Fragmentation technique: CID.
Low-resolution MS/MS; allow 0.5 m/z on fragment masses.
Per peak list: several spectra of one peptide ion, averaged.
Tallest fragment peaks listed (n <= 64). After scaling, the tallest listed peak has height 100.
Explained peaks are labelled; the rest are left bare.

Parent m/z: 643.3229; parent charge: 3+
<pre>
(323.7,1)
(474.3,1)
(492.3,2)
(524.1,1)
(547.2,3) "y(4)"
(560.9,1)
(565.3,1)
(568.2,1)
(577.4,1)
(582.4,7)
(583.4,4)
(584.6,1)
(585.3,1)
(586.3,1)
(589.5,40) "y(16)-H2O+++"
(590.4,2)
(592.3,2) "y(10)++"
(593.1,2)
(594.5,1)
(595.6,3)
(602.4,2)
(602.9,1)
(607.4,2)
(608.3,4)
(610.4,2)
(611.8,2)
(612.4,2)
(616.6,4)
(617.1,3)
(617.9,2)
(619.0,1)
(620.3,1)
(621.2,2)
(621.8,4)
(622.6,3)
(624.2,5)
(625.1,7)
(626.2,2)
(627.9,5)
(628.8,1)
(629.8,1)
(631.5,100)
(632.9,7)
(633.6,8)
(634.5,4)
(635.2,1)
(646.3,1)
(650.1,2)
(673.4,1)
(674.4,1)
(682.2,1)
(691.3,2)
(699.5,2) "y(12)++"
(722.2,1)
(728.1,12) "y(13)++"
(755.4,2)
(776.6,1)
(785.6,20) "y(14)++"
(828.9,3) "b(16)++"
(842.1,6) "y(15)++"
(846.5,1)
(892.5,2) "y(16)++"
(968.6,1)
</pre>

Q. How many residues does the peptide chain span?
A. Peptide length = 18 residues.

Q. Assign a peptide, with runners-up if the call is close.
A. GSTLDGVDSLHSIVQM[+15.9949]PR
Assignment confidence: 99%
Could also be: none in contention

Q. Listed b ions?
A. b16.

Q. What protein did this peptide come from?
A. Phosphoribosylaminoimidazole carboxylase (ade6, P15567), residues 473 to 490.

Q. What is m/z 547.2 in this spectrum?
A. The peak at m/z 547.2 belongs to y(4), i.e. the last 4 residues (QMPR), charge 1+.